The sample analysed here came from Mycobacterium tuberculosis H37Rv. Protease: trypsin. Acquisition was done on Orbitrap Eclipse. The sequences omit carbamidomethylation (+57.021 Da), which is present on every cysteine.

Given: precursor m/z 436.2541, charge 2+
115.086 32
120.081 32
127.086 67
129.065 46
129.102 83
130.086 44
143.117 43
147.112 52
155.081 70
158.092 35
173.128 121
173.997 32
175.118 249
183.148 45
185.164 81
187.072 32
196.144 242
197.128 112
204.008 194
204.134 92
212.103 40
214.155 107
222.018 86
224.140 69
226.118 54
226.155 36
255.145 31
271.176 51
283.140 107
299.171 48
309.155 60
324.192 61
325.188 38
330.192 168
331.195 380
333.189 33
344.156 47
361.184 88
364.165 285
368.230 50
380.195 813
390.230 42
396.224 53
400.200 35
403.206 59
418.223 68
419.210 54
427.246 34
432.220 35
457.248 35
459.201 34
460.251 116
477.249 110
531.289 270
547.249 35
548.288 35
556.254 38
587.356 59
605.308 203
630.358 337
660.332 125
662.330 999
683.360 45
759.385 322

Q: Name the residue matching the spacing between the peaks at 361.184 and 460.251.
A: The difference is 99.067, which corresponds to valine (V), residue mass 99.068.

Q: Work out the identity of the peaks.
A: y1 +R (175.118); y3 +AD (361.184); y4 +V (460.251); y5 +A (531.289); y6 +V (630.358); y1-NH3 (158.092); y3-NH3 (344.156); b2-H2O (224.140); b3-NH3 (324.192); a2 (214.155); prec-H2O 2+ (427.246)

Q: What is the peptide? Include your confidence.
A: QIVAVADR (very high)

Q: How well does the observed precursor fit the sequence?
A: Taking 436.2534 as the calculated m/z, the error equals +1.5 ppm.

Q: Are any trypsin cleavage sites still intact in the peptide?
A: No missed sites.